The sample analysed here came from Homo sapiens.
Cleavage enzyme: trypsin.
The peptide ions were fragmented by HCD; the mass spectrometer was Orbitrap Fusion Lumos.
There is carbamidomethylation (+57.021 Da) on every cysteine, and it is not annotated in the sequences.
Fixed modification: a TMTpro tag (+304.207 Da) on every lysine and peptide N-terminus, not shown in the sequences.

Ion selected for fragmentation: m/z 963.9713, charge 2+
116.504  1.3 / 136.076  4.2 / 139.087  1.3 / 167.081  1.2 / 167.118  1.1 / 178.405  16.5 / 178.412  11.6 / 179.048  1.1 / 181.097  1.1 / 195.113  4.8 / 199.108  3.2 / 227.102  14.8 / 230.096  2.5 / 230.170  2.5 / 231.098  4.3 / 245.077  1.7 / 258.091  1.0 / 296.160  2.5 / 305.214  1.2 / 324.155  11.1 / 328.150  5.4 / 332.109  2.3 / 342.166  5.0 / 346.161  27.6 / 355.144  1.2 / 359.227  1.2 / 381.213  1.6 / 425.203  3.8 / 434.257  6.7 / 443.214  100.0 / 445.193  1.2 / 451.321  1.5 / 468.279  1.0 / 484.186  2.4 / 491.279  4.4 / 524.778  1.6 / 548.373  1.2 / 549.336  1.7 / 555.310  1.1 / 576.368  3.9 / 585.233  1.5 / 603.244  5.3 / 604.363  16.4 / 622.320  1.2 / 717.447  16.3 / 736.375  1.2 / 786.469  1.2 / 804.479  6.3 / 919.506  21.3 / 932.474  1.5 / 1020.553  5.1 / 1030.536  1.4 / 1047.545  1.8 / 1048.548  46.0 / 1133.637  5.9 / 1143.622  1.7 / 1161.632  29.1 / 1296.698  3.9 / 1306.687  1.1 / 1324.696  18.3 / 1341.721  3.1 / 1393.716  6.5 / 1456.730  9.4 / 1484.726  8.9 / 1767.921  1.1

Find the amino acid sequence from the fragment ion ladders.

At charge 2+, a precursor m/z of 963.9713 gives a neutral mass of 1925.928 Da.

Start at 19.018 (water plus a proton) and follow the y series from the C-terminus:
y? 346.161: +327.143 = residues not identified by this step
y? 443.214: +97.053 = P
y? 603.244: +160.030 = C(+57.02)
Taking the last y ion from MH+ leaves 1323.69 = residues not identified by this step

Start at 1.007 (a proton) and follow the b series from the N-terminus:
b1 434.257: +433.250 = E with the terminal +304.21
b2 491.279: +57.022 = G
b3 604.363: +113.084 = L/I
b4 717.447: +113.084 = L/I
b5 804.479: +87.032 = S
b6 919.506: +115.027 = D
b7 1048.548: +129.042 = E
b8 1161.632: +113.084 = L/I
b9 1324.696: +163.064 = Y
b10 1484.726: +160.030 = C(+57.02)

These singly charged ions give only part of the sequence: EGLLSDELYCP[327.143 Da]. L = Leu or Ile.

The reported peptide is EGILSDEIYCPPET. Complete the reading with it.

327.143 = PET (calculated 327.143)
Total: 1925.925 Da calculated, 1925.928 Da from the precursor.

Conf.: 0.99
Peak labels: imm(Y) (136.076), internal-PP-CO (167.118), internal-PP (195.113), internal-PE-CO (199.108), internal-PE (227.102), internal-CP-CO (230.096), y2-H2O (231.098), internal-DE (245.077), internal-CP (258.091), cleaved tag (305.214), internal-PPE (324.155), y3-H2O (328.150), internal-SDE (332.109), y3 (346.161), internal-CPP (355.144), y4-H2O (425.203), b1 (434.257), y4 (443.214), internal-LSDE (445.193), internal-CPPE (484.186), b2 (491.279), a3 (576.368), y5-H2O (585.233), y5 (603.244), b3 (604.363), b4 (717.447), b5-H2O (786.469), b5 (804.479), b6 (919.506), a7 (1020.553), b7-H2O (1030.536), b7 (1048.548), a8 (1133.637), b8-H2O (1143.622), b8 (1161.632), a9 (1296.698), b9-H2O (1306.687), b9 (1324.696), a10 (1456.730), b10 (1484.726)